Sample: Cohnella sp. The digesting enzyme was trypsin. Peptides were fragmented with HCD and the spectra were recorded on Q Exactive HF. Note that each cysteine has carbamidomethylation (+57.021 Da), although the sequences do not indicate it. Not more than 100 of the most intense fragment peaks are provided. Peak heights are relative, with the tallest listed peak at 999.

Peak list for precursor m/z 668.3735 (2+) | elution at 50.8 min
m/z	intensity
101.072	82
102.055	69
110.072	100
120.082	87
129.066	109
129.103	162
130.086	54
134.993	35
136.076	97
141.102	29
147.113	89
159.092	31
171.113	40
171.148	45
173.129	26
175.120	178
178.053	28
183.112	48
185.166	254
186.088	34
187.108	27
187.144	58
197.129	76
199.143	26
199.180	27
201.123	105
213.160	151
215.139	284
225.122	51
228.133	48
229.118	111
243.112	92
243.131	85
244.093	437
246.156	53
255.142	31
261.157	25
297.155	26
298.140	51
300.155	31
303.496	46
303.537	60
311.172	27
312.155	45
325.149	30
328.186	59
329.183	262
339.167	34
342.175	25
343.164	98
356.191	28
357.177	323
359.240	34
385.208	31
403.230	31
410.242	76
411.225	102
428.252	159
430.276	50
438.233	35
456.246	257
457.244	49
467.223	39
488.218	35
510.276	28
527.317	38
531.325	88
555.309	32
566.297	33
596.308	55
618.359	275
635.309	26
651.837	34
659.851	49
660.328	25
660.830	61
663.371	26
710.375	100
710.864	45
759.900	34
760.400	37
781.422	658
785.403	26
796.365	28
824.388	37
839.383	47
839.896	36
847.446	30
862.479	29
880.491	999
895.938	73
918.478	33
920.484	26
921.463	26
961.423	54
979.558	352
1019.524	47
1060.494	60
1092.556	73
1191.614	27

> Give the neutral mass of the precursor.
1334.732 Da, calculated as (m/z − 1.00728) × 2.

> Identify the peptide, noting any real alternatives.
  GAN[Deamidated]LVVYSTALAR | 99%

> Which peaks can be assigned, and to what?
| m/z | ion |
|---|---|
| 175.12 | y1 |
| 246.16 | y2 |
| 359.24 | y3 |
| 430.28 | y4 |
| 531.33 | y5 |
| 618.36 | y6 |
| 781.42 | y7 |
| 880.49 | y8 |
| 979.56 | y9 |
| 129.07 | b2 |
| 244.09 | b3 |
| 357.18 | b4 |
| 456.25 | b5 |
| 555.31 | b6 |
| 862.48 | y8-H2O |
| 339.17 | b4-H2O |
| 438.23 | b5-H2O |
| 101.07 | a2 |
| 329.18 | a4 |
| 428.25 | a5 |
| 527.32 | a6 |
| 659.85 | p-NH3 2+ |
| 171.15 | int VV-CO |
| 185.17 | int LV-CO |
| 199.14 | int VV |
| 201.12 | int N[Deamidated]L-CO |
| 213.16 | int LV |
| 229.12 | int N[Deamidated]L |
| 300.16 | int AN[Deamidated]L |
| 328.19 | int N[Deamidated]LV |
| 136.08 | imm. Y |

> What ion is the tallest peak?
The annotation at m/z 880.491 is y8, which stands for the last 8 residues (VYSTALAR), charge 1+.